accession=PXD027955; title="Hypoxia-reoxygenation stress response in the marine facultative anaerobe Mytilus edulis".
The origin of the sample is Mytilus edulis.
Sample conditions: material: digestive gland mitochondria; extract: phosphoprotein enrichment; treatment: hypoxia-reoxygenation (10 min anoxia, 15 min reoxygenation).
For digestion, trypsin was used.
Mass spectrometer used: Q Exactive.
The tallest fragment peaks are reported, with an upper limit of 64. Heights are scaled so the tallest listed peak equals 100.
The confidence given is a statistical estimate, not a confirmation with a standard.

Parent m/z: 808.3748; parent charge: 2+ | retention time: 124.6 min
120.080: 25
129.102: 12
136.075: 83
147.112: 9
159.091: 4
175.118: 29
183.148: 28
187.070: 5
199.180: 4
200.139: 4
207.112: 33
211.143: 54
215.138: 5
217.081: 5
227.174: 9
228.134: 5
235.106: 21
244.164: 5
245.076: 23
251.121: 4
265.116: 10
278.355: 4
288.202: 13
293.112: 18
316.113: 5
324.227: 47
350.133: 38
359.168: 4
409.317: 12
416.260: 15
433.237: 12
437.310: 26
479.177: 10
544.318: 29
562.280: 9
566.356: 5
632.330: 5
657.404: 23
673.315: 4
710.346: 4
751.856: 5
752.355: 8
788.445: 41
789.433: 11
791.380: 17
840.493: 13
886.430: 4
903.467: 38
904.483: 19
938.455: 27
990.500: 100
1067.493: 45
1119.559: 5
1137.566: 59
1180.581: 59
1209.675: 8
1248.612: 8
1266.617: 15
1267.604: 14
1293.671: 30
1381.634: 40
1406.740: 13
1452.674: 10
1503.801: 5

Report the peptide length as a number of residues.
Number of residues: 13.

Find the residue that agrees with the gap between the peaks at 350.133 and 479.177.
The gap amounts to 129.044; the matching residue is glutamate (E) at residue mass 129.043.

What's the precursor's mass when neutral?
Using (m/z − 1.00728) × 2, the mass is 1614.735 Da.

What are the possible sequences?
- YADEFSDMIQQLR 99%

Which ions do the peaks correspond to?
120.080 [imm(F)]; 136.075 [imm(Y)]; 175.118 [y1]; 187.070 [internal-AD]; 207.112 [a2]; 217.081 [internal-DE-CO]; 235.106 [b2]; 245.076 [internal-DE]; 288.202 [y2]; 316.113 [internal-ADE]; 350.133 [b3]; 416.260 [y3]; 479.177 [b4]; 544.318 [y4]; 657.404 [y5]; 788.445 [y6]; 903.467 [y7]; 990.500 [y8]; 1119.559 [y9-H2O]; 1137.566 [y9]; 1248.612 [y10-H2O]; 1266.617 [y10]; 1381.634 [y11]; 1452.674 [y12]
Probably mixed in: LPLIIEFTQESAQK [z=2] - 147.112 [y1]; 211.143 [b2]; 324.227 [b3]; 433.237 [y4]; 437.310 [b4]; 562.280 [y5]; 938.455 [y8]; 1067.493 [y9]; 1180.581 [y10]; 1293.671 [y11]; 1406.740 [y12]; 1503.801 [y13]